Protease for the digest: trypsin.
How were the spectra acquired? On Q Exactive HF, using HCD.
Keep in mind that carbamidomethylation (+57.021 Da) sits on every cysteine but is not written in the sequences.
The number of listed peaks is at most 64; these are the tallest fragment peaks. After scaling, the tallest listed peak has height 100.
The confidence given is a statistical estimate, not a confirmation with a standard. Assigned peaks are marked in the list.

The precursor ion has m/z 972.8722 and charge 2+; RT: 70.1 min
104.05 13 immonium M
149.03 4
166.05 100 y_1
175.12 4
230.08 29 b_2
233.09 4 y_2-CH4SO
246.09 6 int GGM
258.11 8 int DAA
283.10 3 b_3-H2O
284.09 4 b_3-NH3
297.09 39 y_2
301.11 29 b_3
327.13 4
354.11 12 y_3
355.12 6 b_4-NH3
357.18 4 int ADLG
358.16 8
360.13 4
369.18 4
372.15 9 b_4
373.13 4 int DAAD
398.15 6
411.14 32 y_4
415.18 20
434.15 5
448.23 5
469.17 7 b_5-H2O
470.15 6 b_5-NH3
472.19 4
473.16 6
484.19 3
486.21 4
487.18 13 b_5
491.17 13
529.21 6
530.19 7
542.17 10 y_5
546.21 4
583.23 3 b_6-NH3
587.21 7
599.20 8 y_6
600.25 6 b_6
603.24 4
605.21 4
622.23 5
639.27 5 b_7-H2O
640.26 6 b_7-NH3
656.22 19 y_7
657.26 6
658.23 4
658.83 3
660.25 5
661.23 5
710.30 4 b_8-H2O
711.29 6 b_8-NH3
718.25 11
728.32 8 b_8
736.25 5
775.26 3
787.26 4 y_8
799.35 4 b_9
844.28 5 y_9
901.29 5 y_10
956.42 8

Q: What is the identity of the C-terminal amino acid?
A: Methionine, M.

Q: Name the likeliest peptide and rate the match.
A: NDAADLGAAGGMGGMGGMGGMM[+15.9949] (high, 99%)

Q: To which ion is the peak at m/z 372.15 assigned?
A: The ion at m/z 372.15 is b_4, corresponding to the first 4 residues (NDAA), charge 1+.